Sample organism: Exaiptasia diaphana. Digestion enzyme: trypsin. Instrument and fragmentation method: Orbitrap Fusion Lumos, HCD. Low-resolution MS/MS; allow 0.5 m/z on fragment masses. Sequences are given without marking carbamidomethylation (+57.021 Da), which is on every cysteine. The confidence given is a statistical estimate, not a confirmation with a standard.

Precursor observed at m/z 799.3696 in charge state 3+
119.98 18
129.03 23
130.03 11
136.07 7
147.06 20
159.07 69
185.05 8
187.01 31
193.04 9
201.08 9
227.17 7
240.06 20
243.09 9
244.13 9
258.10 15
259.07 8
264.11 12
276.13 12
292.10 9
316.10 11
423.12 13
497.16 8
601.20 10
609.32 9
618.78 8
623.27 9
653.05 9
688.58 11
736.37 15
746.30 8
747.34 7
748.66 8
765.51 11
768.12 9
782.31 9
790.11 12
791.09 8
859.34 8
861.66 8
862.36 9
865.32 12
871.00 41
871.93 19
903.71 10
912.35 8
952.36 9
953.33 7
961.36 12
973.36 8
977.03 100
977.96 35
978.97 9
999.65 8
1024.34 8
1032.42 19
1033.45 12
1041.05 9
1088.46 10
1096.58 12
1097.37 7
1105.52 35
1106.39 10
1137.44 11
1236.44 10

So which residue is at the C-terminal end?
K (lysine).

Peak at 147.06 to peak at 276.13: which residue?
Measured gap 129.07 versus residue mass 129.04: a match to glutamate (E).

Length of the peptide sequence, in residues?
20 residues.

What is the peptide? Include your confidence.
SVEQPDQRPYTDDELAEFEK
Confidence: confident
Not ruled out: n/a

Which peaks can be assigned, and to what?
{"imm. F": 119.98, "y1-H2O": 129.03, "imm. Y": 136.07, "y1": 147.06, "a2": 159.07, "b2": 187.01, "y2-H2O": 258.10, "y2": 276.13, "b3": 316.10, "y3": 423.12, "b10 2+": 601.20, "y5": 623.27, "y6": 736.37, "y7": 865.32, "y14 2+": 871.00, "a8": 912.35, "y16 2+": 977.03, "y17 2+": 1041.05, "y18-H2O 2+": 1096.58, "y18 2+": 1105.52}

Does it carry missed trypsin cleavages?
None present.

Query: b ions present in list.
b2, b3 and b10.

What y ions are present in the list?
y1, y2, y3, y5, y6, y7, y14, y16, y17 and y18.

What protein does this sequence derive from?
EF-hand domain-containing protein (A0A913XQG4), residues 319 to 338.